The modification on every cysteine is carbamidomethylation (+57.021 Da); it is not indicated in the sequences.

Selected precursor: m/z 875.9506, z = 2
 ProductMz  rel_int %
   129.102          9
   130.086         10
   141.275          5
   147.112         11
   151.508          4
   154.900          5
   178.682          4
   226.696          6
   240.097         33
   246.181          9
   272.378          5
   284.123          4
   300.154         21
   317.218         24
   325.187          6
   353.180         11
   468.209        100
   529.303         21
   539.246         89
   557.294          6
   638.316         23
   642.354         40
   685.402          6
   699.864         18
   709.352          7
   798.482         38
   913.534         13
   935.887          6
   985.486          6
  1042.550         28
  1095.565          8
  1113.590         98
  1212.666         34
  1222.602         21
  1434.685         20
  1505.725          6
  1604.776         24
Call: (-17.03)-QQIDAVAEDLRPDAVK
ID confidence: confident, 99%
PTMs: cyclisation to pyroglutamate on the N-terminus
Theoretical neutral mass: 1749.8897 Da
Precursor error: -1.8 ppm
Protein: Hydroxymethylpyrimidine/phosphomethylpyrimidine kinase (thiD, O31620)
Observed mass: 1749.887 Da
Residues the ladder does not order: Q1-Q2, E8-D9, P12-D13
Fragment ions: y(1) (147.112) | y(2) (246.181) | y(3) (317.218) | y(5) (529.303) | y(6) (685.402) | y(7) (798.482) | y(9) (1042.550) | y(10) (1113.590) | y(10)++ (557.294) | y(11) (1212.666) | y(12)++ (642.354) | y(13)++ (699.864) | b(2) (240.097) | b(3) (353.180) | b(4) (468.209) | b(5) (539.246) | b(6) (638.316) | b(7) (709.352) | b(11) (1222.602) | b(13) (1434.685) | b(14) (1505.725) | b(15) (1604.776) | y(1)-H2O (129.102) | y(1)-NH3 (130.086) | y(10)-H2O (1095.565) | a(3) (325.187) | internal PDA (284.123) | internal IDA (300.154)

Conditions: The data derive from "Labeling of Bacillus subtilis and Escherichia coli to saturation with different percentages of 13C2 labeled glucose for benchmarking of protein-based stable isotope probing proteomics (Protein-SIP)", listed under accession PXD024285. Organisms in this study: Escherichia coli and Bacillus subtilis subsp. subtilis 6051-HGW. Conditions of this sample: strain: ATCC 6051; material: cells; medium: Bacillus minimal medium with glucose; treatment: glucose-2-13C labeling; dose: 0% 13C2 glucose (natural abundance). The protease used was trypsin. Acquisition: HCD on Q Exactive Plus.